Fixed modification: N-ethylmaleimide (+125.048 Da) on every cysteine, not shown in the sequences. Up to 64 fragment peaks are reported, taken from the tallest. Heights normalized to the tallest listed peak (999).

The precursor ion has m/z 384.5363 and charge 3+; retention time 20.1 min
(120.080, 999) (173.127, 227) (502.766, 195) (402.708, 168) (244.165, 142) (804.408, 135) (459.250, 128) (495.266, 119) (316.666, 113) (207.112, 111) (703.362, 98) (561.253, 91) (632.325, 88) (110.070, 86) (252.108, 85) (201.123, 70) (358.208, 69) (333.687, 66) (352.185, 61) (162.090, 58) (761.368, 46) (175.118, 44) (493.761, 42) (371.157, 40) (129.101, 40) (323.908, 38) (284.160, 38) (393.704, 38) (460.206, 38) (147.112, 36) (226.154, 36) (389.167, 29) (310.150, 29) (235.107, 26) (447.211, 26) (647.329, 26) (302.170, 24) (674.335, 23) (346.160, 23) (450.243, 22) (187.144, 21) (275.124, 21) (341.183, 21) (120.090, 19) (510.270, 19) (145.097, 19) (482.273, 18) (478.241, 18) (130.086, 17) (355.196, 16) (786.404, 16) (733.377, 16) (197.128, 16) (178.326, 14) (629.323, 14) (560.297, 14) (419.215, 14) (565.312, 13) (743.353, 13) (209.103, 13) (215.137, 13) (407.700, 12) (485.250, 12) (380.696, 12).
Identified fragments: {"y1": 147.11, "y2": 244.17, "y3": 358.21, "y4": 495.27, "y5": 632.33, "y5++": 316.67, "y6": 703.36, "y6++": 352.19, "y7": 804.41, "y7++": 402.71, "y8++": 459.25, "y9++": 502.77, "b2": 235.11, "y1-H2O": 129.10, "y1-NH3": 130.09, "y2-H2O": 226.15, "y3-NH3": 341.18, "y4-NH3": 478.24, "y7-H2O": 786.40, "y7-H2O++": 393.70, "y8-H2O++": 450.24, "y9-H2O++": 493.76, "a2": 207.11, "internal SL-CO": 173.13, "internal LT-CO": 187.14, "internal LT-H2O": 197.13, "internal SL": 201.12, "internal AH": 209.10, "internal LT": 215.14, "internal HN": 252.11, "internal HH": 275.12, "internal SLT-H2O": 284.16, "internal SLT": 302.17, "internal TAH": 310.15, "internal AHH": 346.16, "internal HHN": 389.17, "internal TAHH": 447.21, "internal AHHN": 460.21, "imm(H)": 110.07, "imm(F)": 120.08}
Candidate peptides:
1. FSLTAHHNPK (confidence 0.99)
Modifications: none
Formula: C52H78N16O14
Monoisotopic mass: 1150.5883 Da

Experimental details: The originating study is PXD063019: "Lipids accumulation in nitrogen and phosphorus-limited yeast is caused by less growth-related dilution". Organisms in this study: Yarrowia lipolytica and Rhodotorula toruloides. Sample details: strain: IFO0880; material: cells; method: label-free data-dependent acquisition, Orbitrap Fusion Lumos. Proteins were cut into peptides with trypsin. The technique used to fragment the peptides was HCD.